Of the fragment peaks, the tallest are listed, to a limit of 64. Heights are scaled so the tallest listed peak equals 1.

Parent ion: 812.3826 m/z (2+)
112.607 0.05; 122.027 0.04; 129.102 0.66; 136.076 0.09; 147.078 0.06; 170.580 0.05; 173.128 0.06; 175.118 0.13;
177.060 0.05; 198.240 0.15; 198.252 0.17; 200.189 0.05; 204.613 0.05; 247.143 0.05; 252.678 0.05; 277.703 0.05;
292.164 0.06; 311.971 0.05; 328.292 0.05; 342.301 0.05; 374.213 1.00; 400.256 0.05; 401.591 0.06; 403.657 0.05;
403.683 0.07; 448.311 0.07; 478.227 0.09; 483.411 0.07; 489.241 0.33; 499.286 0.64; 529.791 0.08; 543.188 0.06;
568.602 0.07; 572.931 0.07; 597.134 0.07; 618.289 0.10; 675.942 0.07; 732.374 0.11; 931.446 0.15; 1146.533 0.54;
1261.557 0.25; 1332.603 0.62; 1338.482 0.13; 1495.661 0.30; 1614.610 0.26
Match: KYADSQAELEN(deam)AQR
ID confidence: 98%
Modifications: deamidation on N11; Formula: C67H106N20O27; Monoisotopic mass: 1622.7536 Da; Mass error: -1.8 ppm; Share of listed intensity explained: 49%; Bonds covered: 8 of 13; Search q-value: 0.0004; Order not fixed by the main ion series: S5-Q6, A7-E10, A12-Q13
What each peak is:
  136.076 Y immonium
  175.118 y1
  292.164 b2
  374.213 y3
  478.227 b4
  489.241 y4
  931.446 y8
  1146.533 y10
  1261.557 y11
  1332.603 y12
  1495.661 y13

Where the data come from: The sample was sourced from Schistosoma mansoni. Sample conditions: material: esophageal fragment of adult worm; time: adult, 45 days after mouse infection. The enzyme used for digestion was trypsin. Instrument for these spectra: Q Exactive HF.